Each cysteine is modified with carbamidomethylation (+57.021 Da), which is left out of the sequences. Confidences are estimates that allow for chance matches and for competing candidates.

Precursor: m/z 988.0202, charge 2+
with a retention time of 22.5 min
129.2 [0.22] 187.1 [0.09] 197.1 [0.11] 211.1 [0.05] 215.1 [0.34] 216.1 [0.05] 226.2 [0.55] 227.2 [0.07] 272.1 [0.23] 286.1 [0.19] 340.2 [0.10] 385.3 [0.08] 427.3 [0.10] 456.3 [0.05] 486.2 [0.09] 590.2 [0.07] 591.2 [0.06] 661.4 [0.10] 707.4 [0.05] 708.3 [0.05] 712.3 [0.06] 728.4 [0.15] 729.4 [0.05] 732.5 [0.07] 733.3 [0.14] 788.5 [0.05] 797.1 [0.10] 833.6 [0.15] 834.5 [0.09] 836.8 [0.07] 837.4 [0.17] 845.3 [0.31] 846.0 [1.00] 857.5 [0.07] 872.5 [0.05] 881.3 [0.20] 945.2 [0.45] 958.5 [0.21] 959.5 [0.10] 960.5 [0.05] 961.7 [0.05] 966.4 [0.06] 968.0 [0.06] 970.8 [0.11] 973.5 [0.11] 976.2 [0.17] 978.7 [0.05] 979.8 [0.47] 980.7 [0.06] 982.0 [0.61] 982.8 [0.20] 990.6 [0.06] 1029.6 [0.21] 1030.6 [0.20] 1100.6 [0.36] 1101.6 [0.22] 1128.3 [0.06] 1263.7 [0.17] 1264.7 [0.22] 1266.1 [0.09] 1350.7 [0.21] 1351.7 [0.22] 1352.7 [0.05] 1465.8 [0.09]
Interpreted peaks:
272.1  y2 +PR
385.3  y3 +L
486.2  y4 +T
728.4  y6 +NK
857.5  y7 +E
958.5  y8 +T
1029.6  y9 +A
1100.6  y10 +A
1263.7  y11 +Y
1350.7  y12 +S
733.3  y13++ +N
797.1  y14++ +K
845.3  y15++ +P
215.1  b2 +(fo)-SV
286.1  b3 +A
712.3  b7
197.1  b2-H2O
187.1  a2
729.4  y6 isotope
959.5  y8 isotope
1101.6  y10 isotope
1351.7  y12 isotope
Proposed peptides:
1) (fo)-SVAPKNSYAATENKTLPR (prob. 60%)
2) S(fo)VAPKNSYAATENKTLPR (prob. 20%)
Neutral mass: 1974.026 Da

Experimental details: Organism: Sus scrofa domesticus. Extracellular vesicles isolated by differential ultracentrifugation and 0.22 µm filtration; lysed in 8 M urea, trypsin digested; nano-LC C18 75 min gradient on UltiMate 3000 coupled to Orbitrap Fusion Lumos, positive mode, data-dependent acquisition. Recorded for this sample: strain: Duroc; material: seminal plasma extracellular vesicles; method: nano-LC C18, Orbitrap Fusion Lumos, positive mode, data-dependent acquisition. Protease for the digest: trypsin. Fragmentation used: HCD. Fragment m/z values are accurate only to about 0.5.